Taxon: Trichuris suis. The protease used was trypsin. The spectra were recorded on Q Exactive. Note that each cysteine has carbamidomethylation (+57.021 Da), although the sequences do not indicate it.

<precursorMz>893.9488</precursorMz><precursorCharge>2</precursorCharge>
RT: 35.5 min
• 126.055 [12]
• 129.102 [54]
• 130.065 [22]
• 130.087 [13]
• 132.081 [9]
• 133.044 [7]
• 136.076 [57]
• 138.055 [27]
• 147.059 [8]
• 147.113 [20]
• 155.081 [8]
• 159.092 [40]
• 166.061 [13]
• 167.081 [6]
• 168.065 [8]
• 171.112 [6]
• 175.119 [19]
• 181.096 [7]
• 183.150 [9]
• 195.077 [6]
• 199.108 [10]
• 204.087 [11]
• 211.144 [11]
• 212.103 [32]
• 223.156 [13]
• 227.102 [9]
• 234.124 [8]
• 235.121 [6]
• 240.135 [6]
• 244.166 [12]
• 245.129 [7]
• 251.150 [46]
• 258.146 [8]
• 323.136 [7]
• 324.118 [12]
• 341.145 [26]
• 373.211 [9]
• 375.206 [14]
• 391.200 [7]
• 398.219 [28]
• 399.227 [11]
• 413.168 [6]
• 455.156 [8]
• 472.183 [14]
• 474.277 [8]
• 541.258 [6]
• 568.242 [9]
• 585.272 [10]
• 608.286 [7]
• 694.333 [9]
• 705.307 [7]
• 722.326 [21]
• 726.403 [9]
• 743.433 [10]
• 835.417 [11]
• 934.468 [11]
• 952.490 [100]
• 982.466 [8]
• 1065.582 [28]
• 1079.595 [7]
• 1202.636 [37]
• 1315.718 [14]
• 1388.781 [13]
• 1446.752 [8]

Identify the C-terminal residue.
Arginine (R).

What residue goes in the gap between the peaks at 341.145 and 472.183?
The gap equals 131.038 and corresponds to methionine (M), which has a residue mass of 131.040.

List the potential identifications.
NPEMLHIPELQFYR
Certainty: 99%
Runners-up: none in contention

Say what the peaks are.
- 136.076: immonium Y
- 175.119: y1
- 183.150: internal-IP-CO
- 195.077: b2-NH3
- 199.108: internal-PE-CO
- 211.144: internal-IP
- 212.103: b2
- 223.156: internal-LH-CO
- 227.102: internal-PE
- 251.150: internal-LH
- 323.136: b3-H2O
- 324.118: b3-NH3
- 341.145: b3
- 455.156: b4-NH3
- 472.183: b4
- 568.242: b5-NH3
- 585.272: b5
- 608.286: internal-PEMLH
- 694.333: a6
- 705.307: b6-NH3
- 722.326: b6
- 726.403: y5
- 835.417: b7
- 934.468: y7-H2O
- 952.490: y7
- 1065.582: y8
- 1202.636: y9
- 1315.718: y10
- 1446.752: y11

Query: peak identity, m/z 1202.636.
m/z 1202.636 is due to y9, that is, the last 9 residues (HIPELQFYR), charge 1+.

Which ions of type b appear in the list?
b2, b3, b4, b5, b6 and b7.

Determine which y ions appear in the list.
y1, y5, y7, y8, y9, y10 and y11.